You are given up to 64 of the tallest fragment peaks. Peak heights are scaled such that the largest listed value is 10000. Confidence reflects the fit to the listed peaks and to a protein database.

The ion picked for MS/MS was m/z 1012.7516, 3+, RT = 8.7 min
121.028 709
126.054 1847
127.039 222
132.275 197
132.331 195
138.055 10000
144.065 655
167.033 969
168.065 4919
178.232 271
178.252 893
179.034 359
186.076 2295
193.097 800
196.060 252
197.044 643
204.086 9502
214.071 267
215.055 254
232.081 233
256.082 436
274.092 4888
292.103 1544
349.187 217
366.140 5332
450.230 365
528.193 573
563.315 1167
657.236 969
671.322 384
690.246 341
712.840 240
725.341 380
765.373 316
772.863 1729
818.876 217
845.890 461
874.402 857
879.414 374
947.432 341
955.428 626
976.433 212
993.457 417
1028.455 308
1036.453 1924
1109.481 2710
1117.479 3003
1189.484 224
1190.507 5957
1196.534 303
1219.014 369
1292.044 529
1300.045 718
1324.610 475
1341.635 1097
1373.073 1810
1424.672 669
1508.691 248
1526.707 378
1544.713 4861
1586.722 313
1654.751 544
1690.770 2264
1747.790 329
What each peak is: no assignments
Candidates: no confident match
Precursor neutral mass: 3035.233 Da

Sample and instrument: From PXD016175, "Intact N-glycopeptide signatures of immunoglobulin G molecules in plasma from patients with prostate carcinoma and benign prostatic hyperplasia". The sample was obtained from Homo sapiens. The protein sample was treated with trypsin for digestion. Setup: Orbitrap Fusion Lumos, HCD.